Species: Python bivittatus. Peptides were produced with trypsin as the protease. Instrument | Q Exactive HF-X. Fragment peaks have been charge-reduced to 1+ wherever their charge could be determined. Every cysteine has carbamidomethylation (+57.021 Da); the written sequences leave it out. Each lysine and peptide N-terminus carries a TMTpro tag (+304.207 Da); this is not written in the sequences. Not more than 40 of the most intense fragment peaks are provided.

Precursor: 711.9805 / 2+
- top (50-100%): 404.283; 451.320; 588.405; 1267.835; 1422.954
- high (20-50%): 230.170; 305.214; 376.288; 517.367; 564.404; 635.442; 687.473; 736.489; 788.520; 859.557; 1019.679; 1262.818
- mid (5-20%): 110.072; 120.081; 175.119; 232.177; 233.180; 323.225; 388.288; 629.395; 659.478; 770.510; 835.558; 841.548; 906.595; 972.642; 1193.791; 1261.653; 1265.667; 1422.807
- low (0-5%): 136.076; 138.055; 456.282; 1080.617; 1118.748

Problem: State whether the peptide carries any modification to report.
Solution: The answer is no.

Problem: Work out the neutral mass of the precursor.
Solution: 1421.946 Da, i.e. (m/z − 1.00728) × 2.

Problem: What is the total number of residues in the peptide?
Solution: Residue count: 8.

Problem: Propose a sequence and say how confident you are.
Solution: VLAVTAIK
Estimated probability: 99%

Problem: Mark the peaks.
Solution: 1422.954: parent; 404.283: b1; 451.320: y1; 588.405: b3; 517.367: b2; 687.473: b4; 736.489: y4; 376.288: a1; 305.214: whole tag; 635.442: y3; 564.404: y2; 788.520: b5; 1019.679: y7; 859.557: b6; 906.595: y6; 835.558: y5; 972.642: b7; 841.548: b6-18; 770.510: b5-18; 659.478: a4